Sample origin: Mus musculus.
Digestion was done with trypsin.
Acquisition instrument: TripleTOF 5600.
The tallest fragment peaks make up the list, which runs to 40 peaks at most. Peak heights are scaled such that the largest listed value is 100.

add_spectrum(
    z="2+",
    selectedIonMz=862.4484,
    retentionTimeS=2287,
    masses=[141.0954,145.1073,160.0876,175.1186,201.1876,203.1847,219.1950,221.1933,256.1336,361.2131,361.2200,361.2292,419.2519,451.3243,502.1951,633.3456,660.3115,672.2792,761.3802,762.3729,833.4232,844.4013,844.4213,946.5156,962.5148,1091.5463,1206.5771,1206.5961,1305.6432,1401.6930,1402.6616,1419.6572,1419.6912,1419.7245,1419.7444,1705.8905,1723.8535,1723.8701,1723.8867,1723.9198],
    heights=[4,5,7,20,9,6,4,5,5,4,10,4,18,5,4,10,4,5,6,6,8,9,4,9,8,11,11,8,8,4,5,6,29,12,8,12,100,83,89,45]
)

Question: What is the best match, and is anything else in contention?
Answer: (+304.21)-NVDEAINFINDR
Conf.: 99%
Other possibilities: -

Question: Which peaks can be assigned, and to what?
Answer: 175.1186 y1, 419.2519 b1, 633.3456 b3, 833.4232 b5, 946.5156 b6, 962.5148 y8, 1091.5463 y9, 1206.5771 y10, 1305.6432 y11, 1723.8867 prec

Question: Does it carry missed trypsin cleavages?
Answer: Count: 0.